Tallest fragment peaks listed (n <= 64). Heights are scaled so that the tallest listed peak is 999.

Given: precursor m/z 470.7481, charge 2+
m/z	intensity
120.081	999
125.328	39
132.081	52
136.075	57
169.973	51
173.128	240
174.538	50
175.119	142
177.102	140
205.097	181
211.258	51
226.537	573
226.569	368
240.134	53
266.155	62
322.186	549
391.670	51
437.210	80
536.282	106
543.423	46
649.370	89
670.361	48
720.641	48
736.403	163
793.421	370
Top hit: FGSLVDFR (99%)
Formula: C44H65N11O12
Precursor error: +0.2 ppm
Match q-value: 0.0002
Ion assignments:
y1	175.12
y2	322.19
y3	437.21
y4	536.28
y5	649.37
y6	736.40
y7	793.42
b2	205.10
a2	177.10
imm(F)	120.08

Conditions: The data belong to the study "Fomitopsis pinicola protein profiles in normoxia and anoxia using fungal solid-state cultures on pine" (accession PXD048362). The origin of the sample is Fomitopsis pinicola. Proteins were digested with trypsin. The mass spectrometer was Orbitrap Exploris 480.